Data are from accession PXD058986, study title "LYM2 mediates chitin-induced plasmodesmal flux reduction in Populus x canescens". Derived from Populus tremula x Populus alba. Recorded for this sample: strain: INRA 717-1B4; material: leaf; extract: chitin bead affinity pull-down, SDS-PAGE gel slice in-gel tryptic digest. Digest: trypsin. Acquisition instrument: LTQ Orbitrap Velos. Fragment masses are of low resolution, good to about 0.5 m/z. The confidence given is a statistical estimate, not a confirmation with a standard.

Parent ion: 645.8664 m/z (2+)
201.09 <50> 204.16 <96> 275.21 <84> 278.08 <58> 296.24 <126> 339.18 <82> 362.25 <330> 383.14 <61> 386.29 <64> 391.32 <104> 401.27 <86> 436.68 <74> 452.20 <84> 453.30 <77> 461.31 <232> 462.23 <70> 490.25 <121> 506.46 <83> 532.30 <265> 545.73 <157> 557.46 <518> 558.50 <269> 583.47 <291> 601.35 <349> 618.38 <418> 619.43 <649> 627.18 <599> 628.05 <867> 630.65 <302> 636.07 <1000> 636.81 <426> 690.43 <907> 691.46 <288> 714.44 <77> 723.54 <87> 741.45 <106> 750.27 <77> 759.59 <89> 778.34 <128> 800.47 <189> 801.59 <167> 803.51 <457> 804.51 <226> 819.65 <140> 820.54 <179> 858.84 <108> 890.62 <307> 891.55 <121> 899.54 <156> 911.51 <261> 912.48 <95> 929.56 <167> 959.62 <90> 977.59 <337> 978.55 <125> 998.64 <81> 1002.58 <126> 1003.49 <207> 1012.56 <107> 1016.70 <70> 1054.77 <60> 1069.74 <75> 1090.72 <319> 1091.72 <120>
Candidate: VTLSSLASAVSAGK - almost certain, 99%
Mods: none | Elemental formula: C55H99N15O20 | Theoretical neutral mass: 1289.7191 Da | Bonds covered: 11 of 13 | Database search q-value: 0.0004 | Order not fixed by the main ion series: V1-T2, G13-K14
Interpreted peaks: {"690.43": "y8", "619.43": "y7", "803.51": "y9", "636.81": "precursor-H2O²⁺", "601.35": "b6", "977.59": "y11", "362.25": "y4", "1090.72": "y12", "890.62": "y10", "583.47": "b6-H2O", "691.46": "y8 iso1", "532.30": "y6", "911.51": "b10-H2O", "461.31": "y5", "804.51": "y9 iso1", "929.56": "b10", "296.24": "b3-H2O", "978.55": "y11 iso1", "891.55": "y10 iso1", "1091.72": "y12 iso1", "741.45": "b8-H2O", "204.16": "y2", "912.48": "b10-H2O iso1", "759.59": "b8", "401.27": "b4", "275.21": "y3", "998.64": "b11-H2O", "1069.74": "b12-H2O", "462.23": "y5 iso1", "1016.70": "b11", "383.14": "b4-H2O", "201.09": "b2"}